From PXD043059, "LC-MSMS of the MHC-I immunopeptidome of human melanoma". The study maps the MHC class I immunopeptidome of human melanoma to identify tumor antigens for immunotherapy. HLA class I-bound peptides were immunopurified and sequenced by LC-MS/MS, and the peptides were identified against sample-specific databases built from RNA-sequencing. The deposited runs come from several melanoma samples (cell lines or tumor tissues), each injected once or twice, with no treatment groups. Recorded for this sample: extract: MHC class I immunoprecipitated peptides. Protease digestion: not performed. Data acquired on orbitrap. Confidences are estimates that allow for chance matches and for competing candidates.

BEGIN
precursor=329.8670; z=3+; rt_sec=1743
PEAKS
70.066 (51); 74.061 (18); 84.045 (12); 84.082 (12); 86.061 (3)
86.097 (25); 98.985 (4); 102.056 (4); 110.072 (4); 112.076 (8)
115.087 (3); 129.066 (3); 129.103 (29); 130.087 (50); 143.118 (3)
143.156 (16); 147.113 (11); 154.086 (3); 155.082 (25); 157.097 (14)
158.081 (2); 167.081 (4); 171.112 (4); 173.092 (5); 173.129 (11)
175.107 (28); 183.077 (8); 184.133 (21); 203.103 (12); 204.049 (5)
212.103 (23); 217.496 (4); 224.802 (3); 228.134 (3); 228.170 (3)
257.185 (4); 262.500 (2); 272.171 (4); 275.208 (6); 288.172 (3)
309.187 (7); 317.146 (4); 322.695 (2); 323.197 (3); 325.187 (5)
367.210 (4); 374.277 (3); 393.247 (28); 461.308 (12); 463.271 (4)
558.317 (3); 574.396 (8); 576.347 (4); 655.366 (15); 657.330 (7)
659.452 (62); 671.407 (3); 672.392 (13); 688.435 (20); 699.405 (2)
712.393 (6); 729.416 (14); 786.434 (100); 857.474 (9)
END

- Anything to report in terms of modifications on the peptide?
  Modifications to report: none.

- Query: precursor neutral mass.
  The m/z less the proton mass (1.00728), all multiplied by 3, is 986.579 Da.

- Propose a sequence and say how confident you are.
  TTPNISVKK
ID confidence: 0.99
Lower-ranked matches: none

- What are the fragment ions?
  70.066 = imm(P), 74.061 = y1^2, 84.082 = imm(K-NH3), 86.097 = imm(L/I), 129.103 = y1-H2O, 130.087 = y1-NH3, 147.113 = y1, 175.107 = a2, 203.103 = b2, 262.500 = y7^3, 275.208 = y2, 325.187 = internal PNI, 374.277 = y3, 393.247 = y7^2, 461.308 = y4, 574.396 = y5, 671.407 = y6-NH3, 688.435 = y6